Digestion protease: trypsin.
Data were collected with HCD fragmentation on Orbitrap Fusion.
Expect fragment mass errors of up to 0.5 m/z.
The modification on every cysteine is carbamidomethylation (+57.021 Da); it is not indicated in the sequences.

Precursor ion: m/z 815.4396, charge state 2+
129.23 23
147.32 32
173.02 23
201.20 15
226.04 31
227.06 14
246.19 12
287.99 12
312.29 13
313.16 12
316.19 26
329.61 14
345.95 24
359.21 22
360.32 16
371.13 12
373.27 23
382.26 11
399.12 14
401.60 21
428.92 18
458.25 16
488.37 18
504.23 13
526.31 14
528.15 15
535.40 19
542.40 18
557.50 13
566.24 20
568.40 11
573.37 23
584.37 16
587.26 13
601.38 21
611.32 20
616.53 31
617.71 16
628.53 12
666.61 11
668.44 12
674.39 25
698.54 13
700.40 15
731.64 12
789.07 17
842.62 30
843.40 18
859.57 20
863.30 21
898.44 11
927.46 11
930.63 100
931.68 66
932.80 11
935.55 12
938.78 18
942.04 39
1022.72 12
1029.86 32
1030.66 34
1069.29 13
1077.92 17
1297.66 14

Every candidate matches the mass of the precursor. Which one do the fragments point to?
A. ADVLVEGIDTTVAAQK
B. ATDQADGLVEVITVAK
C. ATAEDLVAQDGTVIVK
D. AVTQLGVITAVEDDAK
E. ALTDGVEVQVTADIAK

Answer: C

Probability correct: 0.99
Peak assignments:
y1: 147.32
y2: 246.19
y3: 359.21
y6: 616.53
y7: 731.64
y8: 859.57
y9: 930.63
y10: 1029.86
b4: 373.27
b5: 488.37
b6: 601.38
b7: 700.40
y1-H2O: 129.23
y5-NH3: 542.40
a6: 573.37
y6 isotope: 617.71
y9 isotope: 931.68